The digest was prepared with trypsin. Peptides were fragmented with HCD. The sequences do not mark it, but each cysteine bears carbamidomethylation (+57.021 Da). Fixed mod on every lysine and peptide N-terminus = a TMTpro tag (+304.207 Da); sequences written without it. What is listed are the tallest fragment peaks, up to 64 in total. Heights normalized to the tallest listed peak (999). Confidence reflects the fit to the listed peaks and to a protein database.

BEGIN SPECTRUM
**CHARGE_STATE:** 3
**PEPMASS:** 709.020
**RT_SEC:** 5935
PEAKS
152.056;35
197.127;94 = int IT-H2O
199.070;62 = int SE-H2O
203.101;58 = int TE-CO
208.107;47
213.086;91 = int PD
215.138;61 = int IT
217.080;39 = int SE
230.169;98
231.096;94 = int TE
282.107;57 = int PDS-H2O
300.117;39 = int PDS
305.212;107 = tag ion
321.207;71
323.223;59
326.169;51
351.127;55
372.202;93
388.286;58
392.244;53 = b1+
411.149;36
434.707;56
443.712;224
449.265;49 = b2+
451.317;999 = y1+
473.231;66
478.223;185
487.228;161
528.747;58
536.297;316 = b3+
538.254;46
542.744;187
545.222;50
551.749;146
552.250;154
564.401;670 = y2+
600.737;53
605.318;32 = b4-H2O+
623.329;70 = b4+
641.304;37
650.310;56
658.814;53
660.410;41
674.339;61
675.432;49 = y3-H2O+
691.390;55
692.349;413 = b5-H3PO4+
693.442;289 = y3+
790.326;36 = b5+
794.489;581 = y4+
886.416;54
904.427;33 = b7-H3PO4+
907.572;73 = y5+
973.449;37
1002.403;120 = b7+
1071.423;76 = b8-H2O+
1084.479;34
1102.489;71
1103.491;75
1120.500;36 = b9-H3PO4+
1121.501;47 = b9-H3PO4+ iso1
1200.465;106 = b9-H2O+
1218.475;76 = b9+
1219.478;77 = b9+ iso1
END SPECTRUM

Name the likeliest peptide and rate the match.
SGSSS(ph)PDSEITELK (98%)